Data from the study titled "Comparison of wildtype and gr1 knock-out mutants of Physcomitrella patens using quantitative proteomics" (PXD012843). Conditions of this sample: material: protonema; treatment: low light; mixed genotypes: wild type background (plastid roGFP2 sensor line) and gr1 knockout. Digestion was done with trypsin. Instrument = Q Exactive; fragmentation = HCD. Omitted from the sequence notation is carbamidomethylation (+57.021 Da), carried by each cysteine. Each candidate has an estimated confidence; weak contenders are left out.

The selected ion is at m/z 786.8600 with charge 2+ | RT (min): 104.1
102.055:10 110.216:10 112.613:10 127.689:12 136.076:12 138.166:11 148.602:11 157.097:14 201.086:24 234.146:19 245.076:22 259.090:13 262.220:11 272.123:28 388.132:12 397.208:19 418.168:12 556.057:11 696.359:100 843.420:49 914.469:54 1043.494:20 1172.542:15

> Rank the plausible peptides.
VGDEEEAFPTTYSK [near certain]

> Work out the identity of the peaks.
234.15 y2, 397.21 y3, 696.36 y6, 843.42 y7, 914.47 y8, 1043.49 y9, 1172.54 y10, 157.10 b2, 272.12 b3, 201.09 internal EA, 245.08 internal DE, 259.09 internal EE, 388.13 internal EEE, 102.06 imm. E, 136.08 imm. Y

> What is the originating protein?
Formamidopyrimidine-DNA glycosylase catalytic domain-containing protein (LOC112285495, A0A2K1K8K5), residues 97 to 110.

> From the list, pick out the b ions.
b2 and b3.

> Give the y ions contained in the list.
y2, y3, y6, y7, y8, y9 and y10.

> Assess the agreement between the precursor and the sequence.
Expected m/z 786.8568; deviation +4.0 ppm.